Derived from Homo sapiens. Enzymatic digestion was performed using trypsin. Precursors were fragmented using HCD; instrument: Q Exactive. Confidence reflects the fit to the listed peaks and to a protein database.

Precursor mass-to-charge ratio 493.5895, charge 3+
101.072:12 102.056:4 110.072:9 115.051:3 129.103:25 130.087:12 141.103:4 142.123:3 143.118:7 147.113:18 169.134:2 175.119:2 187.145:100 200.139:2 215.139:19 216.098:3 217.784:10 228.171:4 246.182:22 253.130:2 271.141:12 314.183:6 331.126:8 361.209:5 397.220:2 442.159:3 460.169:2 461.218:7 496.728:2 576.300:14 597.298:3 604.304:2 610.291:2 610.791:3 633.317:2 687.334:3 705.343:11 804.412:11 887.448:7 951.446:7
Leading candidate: TLAK[GG]M[Oxidation]VESQDVK 0.99
PTMs: a diglycine remnant of ubiquitin on K4 and oxidation on M5
Formula: C61H107N17O23S
Calculated monoisotopic mass: 1477.7446 Da
Precursor mass error: +1.4 ppm
Explained intensity: 81%
Cleavages seen: 9 of 11
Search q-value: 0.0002
Protein: Bone morphogenetic protein receptor type-1A (BMPR1A, P36894)
Species: Homo sapiens
Measured neutral mass: 1477.747 Da
Residues whose order the peaks leave open: T1-L2, S8-Q9
Fragment ions:
101.072 12 Q immonium
102.056 4 E immonium
110.072 9 ?
115.051 3 ?
129.103 25 y1-H2O+
130.087 12 y1-NH3+
141.103 4 ?
142.123 3 ?
143.118 7 ?
147.113 18 y1+
169.134 2 ?
175.119 2 ?
187.145 100 a2+
200.139 2 ?
215.139 19 b2+
216.098 3 internal-SQ
217.784 10 ?
228.171 4 y2-H2O+
246.182 22 y2+
253.130 2 ?
271.141 12 ?
314.183 6 internal-AK[GG]
331.126 8 internal-SQD
361.209 5 y3+
397.220 2 ?
442.159 3 ?
460.169 2 internal-ESQD
461.218 7 internal-AK[GG]M[Oxidation]
496.728 2 ?
576.300 14 y5+
597.298 3 y9++
604.304 2 ?
610.291 2 ?
610.791 3 ?
633.317 2 ?
687.334 3 y6-H2O+
705.343 11 y6+
804.412 11 y7+
887.448 7 y8-CH4SO+
951.446 7 y8+